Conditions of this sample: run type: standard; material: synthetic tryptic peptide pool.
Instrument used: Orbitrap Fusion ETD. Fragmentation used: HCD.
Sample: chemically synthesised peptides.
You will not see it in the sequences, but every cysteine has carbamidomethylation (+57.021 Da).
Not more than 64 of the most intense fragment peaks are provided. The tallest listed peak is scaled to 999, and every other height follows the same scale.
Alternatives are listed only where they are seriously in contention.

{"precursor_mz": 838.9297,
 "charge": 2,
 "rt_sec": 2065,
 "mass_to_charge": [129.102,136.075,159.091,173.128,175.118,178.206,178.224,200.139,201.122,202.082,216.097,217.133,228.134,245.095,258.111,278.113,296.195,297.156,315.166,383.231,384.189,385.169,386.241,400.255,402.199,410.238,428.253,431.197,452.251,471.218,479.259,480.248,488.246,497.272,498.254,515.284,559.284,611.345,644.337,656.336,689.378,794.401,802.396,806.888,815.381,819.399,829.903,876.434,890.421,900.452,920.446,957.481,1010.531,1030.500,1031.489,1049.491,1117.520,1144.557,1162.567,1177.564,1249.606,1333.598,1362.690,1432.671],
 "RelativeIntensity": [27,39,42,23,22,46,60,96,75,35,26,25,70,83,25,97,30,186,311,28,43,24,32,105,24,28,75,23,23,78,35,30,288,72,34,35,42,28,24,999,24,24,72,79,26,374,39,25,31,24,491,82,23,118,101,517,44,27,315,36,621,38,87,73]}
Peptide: LSNLSLETYPAPRES
Reliability: high
Calculated mass: 1675.8417 Da
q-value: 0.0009
Measured neutral mass: 1675.845 Da
Fragment assignments:
  136.075 imm. Y
  173.128 a2
  200.139 int NL-CO
  201.122 b2
  202.082 int SN
  228.134 int NL
  297.156 b3-H2O
  315.166 b3
  400.255 a4
  402.199 int SNLS
  410.238 b4-H2O
  428.253 b4
  471.218 y4-NH3
  488.246 y4
  497.272 b5-H2O
  498.254 b5-NH3
  515.284 b5
  559.284 y5
  611.345 b6-NH3
  656.336 y6
  819.399 y7
  920.446 y8
  1031.489 y9-H2O
  1049.491 y9
  1144.557 y10-H2O
  1162.567 y10
  1249.606 y11
  1362.690 y12